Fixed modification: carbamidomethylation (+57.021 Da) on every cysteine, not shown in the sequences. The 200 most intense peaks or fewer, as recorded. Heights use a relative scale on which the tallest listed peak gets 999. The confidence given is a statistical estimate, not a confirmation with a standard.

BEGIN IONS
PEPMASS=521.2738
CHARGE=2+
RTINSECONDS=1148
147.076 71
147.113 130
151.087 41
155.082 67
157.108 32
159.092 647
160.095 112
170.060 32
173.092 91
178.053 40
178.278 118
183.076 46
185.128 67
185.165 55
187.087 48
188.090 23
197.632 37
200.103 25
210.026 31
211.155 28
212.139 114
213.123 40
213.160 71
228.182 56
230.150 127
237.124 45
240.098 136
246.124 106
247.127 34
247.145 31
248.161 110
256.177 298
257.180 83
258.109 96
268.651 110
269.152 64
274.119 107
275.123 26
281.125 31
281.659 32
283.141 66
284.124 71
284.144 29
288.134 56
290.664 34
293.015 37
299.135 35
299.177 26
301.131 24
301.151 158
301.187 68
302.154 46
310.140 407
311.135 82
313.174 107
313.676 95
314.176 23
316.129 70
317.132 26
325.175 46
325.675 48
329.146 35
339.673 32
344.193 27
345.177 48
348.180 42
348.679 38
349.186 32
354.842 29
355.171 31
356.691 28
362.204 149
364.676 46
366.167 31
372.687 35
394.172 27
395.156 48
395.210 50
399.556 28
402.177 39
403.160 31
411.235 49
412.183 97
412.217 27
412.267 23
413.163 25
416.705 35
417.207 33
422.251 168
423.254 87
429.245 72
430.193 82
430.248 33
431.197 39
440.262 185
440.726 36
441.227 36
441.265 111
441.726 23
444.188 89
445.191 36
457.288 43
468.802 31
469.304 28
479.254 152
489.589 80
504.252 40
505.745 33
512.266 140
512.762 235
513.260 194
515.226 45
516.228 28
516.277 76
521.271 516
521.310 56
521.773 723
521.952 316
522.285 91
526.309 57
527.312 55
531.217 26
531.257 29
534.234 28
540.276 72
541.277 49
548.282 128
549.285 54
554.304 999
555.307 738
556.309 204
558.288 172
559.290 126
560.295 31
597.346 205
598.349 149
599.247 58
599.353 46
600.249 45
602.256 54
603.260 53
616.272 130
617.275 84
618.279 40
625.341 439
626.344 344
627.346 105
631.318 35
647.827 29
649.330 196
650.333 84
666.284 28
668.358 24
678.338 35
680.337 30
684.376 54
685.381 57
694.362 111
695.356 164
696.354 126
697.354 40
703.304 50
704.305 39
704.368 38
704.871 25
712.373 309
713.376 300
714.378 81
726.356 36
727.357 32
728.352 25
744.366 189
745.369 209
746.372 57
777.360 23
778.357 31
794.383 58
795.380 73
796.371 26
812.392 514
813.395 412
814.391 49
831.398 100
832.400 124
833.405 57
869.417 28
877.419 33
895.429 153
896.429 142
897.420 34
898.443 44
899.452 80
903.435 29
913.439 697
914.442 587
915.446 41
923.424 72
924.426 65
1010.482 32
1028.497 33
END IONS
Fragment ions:
| m/z | ion |
|---|---|
| 147.11 | y1 |
| 248.16 | y2 |
| 362.20 | y3 |
| 548.28 | y4 |
| 649.33 | y5 |
| 812.39 | y6 |
| 913.44 | y7 |
| 230.15 | b2 |
| 680.34 | b5 |
| 794.38 | b6 |
| 895.43 | b7 |
| 344.19 | y3-H2O |
| 345.18 | y3-NH3 |
| 531.26 | y4-NH3 |
| 631.32 | y5-H2O |
| 212.14 | b2-H2O |
| 213.12 | b2-NH3 |
| 777.36 | b6-NH3 |
| 877.42 | b7-H2O |
| 512.27 | p-H2O++ |
| 512.76 | p-NH3++ |
| 521.27 | p++ |
| 366.17 | int(TYT) |
| 402.18 | int(TWN) |
| 159.09 | imm. W |
| 160.10 | imm. W iso1 |
| 513.26 | p-NH3++ iso1 |
| 549.29 | y4 iso1 |
| 650.33 | y5 iso1 |
| 813.40 | y6 iso1 |
| 896.43 | b7 iso1 |
| 914.44 | y7 iso1 |
| 915.45 | y7 iso2 |
Proposed peptides:
1. KTYTWNTK	0.99
Modifications: none

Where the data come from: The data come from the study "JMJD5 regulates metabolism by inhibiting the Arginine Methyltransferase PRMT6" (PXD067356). The study covers Homo sapiens and Mus musculus. The sample: genotype: JMJD5 catalytically dead mutant. The protease used was trypsin. Fragment spectra were generated by HCD and measured on Orbitrap Fusion Lumos.